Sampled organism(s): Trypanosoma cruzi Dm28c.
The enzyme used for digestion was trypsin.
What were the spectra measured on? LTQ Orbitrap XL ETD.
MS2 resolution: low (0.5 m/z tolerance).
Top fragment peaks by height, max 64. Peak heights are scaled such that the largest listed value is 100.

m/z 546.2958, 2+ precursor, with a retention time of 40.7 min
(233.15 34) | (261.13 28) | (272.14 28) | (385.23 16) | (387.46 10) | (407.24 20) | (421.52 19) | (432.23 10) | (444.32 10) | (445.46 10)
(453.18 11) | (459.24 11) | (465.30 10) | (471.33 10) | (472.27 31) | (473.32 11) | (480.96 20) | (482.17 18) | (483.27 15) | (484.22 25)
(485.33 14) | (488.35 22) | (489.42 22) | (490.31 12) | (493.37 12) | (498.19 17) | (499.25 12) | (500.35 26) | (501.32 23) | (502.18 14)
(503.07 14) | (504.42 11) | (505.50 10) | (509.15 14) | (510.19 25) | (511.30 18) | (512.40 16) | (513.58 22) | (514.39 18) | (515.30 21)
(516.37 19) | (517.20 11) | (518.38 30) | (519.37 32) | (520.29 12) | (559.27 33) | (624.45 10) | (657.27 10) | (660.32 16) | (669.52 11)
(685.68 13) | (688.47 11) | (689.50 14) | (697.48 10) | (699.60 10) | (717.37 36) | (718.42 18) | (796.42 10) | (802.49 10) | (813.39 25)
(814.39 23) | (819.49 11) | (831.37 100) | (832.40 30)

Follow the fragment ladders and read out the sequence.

Taking the precursor at m/z 546.2958 with its charge of 2+, we get a neutral mass of 1090.577 Da.

y fragments, read from the C-terminus, starting with one water and one proton (19.018):
y2 272.14: +253.12 = possibly P + R (order not shown)
y3 385.23: +113.09 = L/I
y4 472.27: +87.04 = S
y5 559.27: +87.00 = S
y6 660.32: +101.05 = T
y7 717.37: +57.05 = G
y8 831.37: +114.00 = N
Subtracting the last y ion from MH+: 260.21 = possibly E + M, or F + L/I, or L/I + M(+15.99), or P + Y (order not shown)

The b series goes from the N-terminus, and its starting value is a proton (1.007):
b2 261.13: +260.12 = possibly E + M, or F + L/I, or L/I + M(+15.99), or P + Y (order not shown)
b4 432.23: +171.10 = possibly G + N (order not shown)

That gives (260.12 Da)NGTSSL(253.12 Da); these steps do not settle the rest. Each L may be isoleucine.

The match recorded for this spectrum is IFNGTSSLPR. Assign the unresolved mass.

IF weighs 260.152, for the gap of 260.12.
PR weighs 253.154, for the gap of 253.12.
Whole peptide: calculated 1090.577 Da, measured 1090.577.

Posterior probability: 99%
Fragment matches: a2 = 233.15; b2 = 261.13; y2 = 272.14; y3 = 385.23; b4 = 432.23; y4 = 472.27; y4 13C = 473.32; y5 = 559.27; y6 = 660.32; y7 = 717.37; y7 13C = 718.42; y8-H2O = 813.39; y8 = 831.37; y8 13C = 832.40